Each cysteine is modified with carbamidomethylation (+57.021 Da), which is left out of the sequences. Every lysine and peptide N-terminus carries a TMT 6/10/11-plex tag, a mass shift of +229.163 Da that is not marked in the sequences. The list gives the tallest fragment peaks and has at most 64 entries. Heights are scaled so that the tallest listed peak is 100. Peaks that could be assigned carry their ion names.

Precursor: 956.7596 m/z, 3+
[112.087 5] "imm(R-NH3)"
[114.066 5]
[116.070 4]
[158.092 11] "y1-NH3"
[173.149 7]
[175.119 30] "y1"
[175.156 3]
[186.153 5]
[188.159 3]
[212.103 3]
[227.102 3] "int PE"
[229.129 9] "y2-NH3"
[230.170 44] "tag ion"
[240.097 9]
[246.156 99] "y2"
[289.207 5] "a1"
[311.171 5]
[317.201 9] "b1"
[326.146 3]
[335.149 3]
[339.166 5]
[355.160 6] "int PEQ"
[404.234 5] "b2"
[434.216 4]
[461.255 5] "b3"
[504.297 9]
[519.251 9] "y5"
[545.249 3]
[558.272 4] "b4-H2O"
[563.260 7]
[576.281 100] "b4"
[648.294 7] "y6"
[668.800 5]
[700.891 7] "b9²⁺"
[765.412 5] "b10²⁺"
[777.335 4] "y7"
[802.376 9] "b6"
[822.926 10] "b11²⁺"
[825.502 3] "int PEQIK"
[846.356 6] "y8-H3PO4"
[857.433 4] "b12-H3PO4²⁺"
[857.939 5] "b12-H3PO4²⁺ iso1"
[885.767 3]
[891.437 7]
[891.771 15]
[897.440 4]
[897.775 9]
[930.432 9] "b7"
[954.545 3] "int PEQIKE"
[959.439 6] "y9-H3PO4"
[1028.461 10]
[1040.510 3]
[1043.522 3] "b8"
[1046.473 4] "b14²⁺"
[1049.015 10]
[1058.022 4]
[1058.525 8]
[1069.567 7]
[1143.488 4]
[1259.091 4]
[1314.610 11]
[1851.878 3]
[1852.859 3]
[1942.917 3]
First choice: SSGDPEQIKEDS(ph)LS(ph)EESADAR, probability 0.99
Modified residues: phosphorylation on S12 and phosphorylation on S14
Formula: C105[13C]8H186N28[15N]2O52P2
Calculated monoisotopic mass: 2867.2517 Da
Precursor error: +1.8 ppm
Bond coverage: 15 of 20
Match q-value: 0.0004
Protein: Serine/threonine-protein kinase RIO2 (RIOK2, Q9BVS4)
Measured neutral mass: 2867.257 Da
Order taken from the database: P5-E6, S12-S14, S17-D19

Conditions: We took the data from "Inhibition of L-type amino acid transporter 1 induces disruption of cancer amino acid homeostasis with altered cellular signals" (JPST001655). The biological source of the sample is Homo sapiens. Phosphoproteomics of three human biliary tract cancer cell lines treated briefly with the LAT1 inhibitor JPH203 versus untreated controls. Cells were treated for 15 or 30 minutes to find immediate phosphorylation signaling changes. Sample conditions: material: biliary tract cancer cells; strain: KKU-100; time: 15 min; extract: Fe(III)-IMAC phosphopeptide enrichment. Digestion: trypsin. Analysis was carried out on Q Exactive.